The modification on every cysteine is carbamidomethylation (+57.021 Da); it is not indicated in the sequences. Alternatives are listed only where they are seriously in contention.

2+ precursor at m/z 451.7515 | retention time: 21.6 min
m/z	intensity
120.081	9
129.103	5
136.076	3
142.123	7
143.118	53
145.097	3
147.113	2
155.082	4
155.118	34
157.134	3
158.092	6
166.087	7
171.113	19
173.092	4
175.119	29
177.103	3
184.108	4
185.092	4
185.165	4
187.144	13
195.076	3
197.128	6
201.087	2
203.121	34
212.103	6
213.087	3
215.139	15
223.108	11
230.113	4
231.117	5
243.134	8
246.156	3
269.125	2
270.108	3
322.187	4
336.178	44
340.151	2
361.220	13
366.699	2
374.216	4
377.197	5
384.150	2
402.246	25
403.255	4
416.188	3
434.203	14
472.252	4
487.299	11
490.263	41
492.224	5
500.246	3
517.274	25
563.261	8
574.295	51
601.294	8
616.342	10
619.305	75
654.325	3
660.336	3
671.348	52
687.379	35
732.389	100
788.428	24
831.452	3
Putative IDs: {"AVIEESVR": "99%"}
Chemical formula: C38H67N11O14 | Calculated monoisotopic mass: 901.4869 Da | Precursor error: +1.7 ppm | Organism: Moorella thermoacetica | Stretches of unproven order: S6-V7
Ion assignments:
120.081	9	?
129.103	5	?
136.076	3	?
142.123	7	?
143.118	53	a2
145.097	3	?
147.113	2	?
155.082	4	?
155.118	34	?
157.134	3	?
158.092	6	y1-17
166.087	7	?
171.113	19	b2
173.092	4	?
175.119	29	y1
177.103	3	?
184.108	4	?
185.092	4	?
185.165	4	?
187.144	13	?
195.076	3	?
197.128	6	?
201.087	2	?
203.121	34	?
212.103	6	?
213.087	3	?
215.139	15	?
223.108	11	?
230.113	4	?
231.117	5	?
243.134	8	?
246.156	3	?
269.125	2	?
270.108	3	?
322.187	4	?
336.178	44	?
340.151	2	?
361.220	13	y3
366.699	2	y6^2+
374.216	4	?
377.197	5	?
384.150	2	?
402.246	25	?
403.255	4	?
416.188	3	?
434.203	14	?
472.252	4	y4-18
487.299	11	?
490.263	41	y4
492.224	5	?
500.246	3	?
517.274	25	?
563.261	8	?
574.295	51	?
601.294	8	y5-18
616.342	10	?
619.305	75	y5
654.325	3	?
660.336	3	?
671.348	52	?
687.379	35	?
732.389	100	y6
788.428	24	?
831.452	3	y7

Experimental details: Taxonomy: Moorella thermoacetica ATCC 39073. Experimental condition: strain: ATCC 39073. Protein cleavage by trypsin. Run on Orbitrap Fusion Lumos, fragmented with HCD.